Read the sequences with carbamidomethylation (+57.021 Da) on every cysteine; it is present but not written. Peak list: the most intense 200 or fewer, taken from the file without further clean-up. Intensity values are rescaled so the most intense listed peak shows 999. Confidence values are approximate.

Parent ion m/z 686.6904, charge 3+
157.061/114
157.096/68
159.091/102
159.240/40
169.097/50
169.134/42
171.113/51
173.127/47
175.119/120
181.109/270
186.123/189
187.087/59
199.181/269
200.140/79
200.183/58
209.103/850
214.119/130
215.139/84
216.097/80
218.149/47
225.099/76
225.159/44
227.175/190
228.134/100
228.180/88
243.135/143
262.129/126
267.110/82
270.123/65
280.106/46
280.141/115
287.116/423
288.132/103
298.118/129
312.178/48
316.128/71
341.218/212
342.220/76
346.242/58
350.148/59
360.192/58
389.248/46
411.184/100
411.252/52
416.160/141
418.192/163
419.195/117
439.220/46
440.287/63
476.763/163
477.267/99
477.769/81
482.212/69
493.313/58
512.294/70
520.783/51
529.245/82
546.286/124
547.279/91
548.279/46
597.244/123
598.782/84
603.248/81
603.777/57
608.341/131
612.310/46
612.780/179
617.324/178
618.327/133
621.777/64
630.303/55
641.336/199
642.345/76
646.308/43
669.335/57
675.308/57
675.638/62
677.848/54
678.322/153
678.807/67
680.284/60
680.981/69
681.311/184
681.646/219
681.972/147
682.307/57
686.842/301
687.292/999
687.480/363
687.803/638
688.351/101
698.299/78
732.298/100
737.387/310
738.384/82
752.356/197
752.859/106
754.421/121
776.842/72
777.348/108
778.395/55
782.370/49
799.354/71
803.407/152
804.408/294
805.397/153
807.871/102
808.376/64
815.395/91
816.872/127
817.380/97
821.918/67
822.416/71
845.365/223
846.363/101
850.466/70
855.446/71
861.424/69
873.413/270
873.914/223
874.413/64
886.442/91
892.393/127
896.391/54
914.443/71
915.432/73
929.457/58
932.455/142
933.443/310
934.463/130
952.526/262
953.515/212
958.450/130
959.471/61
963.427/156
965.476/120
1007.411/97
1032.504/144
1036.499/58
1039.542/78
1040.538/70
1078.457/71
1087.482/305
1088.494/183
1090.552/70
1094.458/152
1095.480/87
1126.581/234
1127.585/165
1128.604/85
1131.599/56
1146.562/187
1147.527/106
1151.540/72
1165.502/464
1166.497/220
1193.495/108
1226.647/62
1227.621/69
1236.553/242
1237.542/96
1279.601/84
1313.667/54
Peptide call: VGIFSNQSVSSPTLETVHR
Match probability: 0.90
Other contenders: none
Formula: C89H144N26O30
Mass error: -2.3 ppm
Matched intensity: 11%
Bond coverage: 10 of 18
Neutral mass: 2057.049 Da
Ion assignments: 737.387 y6-NH3 | 952.526 y8 | 1126.581 y10 | 641.336 y5 | 1127.585 y10 13C | 476.763 y8^2+ | 754.421 y6 | 175.119 y1 | 477.267 y8^2+ 13C | 886.442 y16-NH3^2+ | 815.395 b8-H2O | 738.384 y6-NH3 13C | 477.769 y8^2+ 13C2 | 1039.542 y9 | 1040.538 y9 13C | 512.294 y4 | 157.096 b2 | 411.252 y3 | 312.178 y2

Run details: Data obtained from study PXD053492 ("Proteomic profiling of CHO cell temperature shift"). In terms of species, the sample is from Cricetulus griseus. The sample: strain: CHO-K1 (monoclonal antibody producing); material: cells; medium: SFM-II; treatment: temperature shift to 31 °C. For digestion, trypsin was used. Fragmentation: HCD; instrument: Orbitrap Eclipse.